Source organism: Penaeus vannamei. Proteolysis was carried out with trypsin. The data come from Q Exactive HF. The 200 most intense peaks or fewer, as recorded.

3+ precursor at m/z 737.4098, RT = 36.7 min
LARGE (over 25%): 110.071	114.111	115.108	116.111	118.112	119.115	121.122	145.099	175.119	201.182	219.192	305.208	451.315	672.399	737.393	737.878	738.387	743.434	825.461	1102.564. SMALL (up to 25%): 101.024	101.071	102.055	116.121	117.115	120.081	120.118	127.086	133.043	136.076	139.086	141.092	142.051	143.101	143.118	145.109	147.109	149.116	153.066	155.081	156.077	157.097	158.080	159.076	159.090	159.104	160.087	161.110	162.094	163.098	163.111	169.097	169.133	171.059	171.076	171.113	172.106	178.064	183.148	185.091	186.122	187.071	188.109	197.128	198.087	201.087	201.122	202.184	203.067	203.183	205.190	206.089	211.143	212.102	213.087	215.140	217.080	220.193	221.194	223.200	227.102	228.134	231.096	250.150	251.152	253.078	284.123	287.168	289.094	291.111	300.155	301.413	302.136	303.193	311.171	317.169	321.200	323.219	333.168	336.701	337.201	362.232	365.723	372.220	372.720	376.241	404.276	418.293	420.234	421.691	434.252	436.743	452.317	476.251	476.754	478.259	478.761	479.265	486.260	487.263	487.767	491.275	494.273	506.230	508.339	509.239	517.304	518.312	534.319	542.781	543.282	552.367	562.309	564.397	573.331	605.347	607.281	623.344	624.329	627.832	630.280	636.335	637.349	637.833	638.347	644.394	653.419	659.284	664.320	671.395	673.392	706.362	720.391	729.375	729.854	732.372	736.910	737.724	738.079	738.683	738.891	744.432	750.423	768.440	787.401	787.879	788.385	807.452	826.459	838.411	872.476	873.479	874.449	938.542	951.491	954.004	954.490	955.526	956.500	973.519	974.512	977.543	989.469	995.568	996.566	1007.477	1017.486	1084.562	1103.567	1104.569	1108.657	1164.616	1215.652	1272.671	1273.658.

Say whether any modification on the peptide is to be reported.
Yes. The peptide carries the following: an iTRAQ 8-plex tag on the N-terminus, deamidation on N13 and an iTRAQ 8-plex tag on K16.

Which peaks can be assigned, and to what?
451.315 is y1, 552.367 is y2, 653.419 is y3, 768.440 is y4, 825.461 is y5, 938.542 is y6, 995.568 is y7, 1108.657 is y8, 362.232 is b1, 573.331 is b3, 672.399 is b4, 743.434 is b5, 872.476 is b6, 973.519 is b7, 1102.564 is b8, 1215.652 is b9, 1272.671 is b10, 750.423 is y4-H2O, 807.452 is y5-H2O, 977.543 is y7-H2O, 955.526 is b7-H2O, 956.500 is b7-NH3, 1084.562 is b8-H2O, 228.134 is internal GIG, 284.123 is internal AET-H2O, 300.155 is internal VAE, 302.136 is internal AET, 311.171 is internal PNV, 102.055 is imm E, 114.111 is reporter ion, 115.108 is reporter ion, 116.111 is reporter ion, 116.121 is reporter ion, 117.115 is reporter ion, 118.112 is reporter ion, 119.115 is reporter ion, 120.118 is reporter ion, 121.122 is reporter ion, 452.317 is y1 13C, 744.432 is b5 13C, 826.459 is y5 13C, 873.479 is b6 13C, 996.566 is y7 13C, 1103.567 is b8 13C, 1104.569 is b8 13C2

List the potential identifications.
1. (+304.21)-GPNVAETEIGIGN(+0.98)TTK(+304.21) - 99%

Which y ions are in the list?
y1, y2, y3, y4, y5, y6, y7 and y8.

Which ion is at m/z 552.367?
The peak at m/z 552.367 is y2: the last 2 residues (TK), charge 1+.

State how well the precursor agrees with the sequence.
The deviation from the calculated m/z of 737.4090 is +1.1 ppm.

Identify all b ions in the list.
b1, b3, b4, b5, b6, b7, b8, b9 and b10.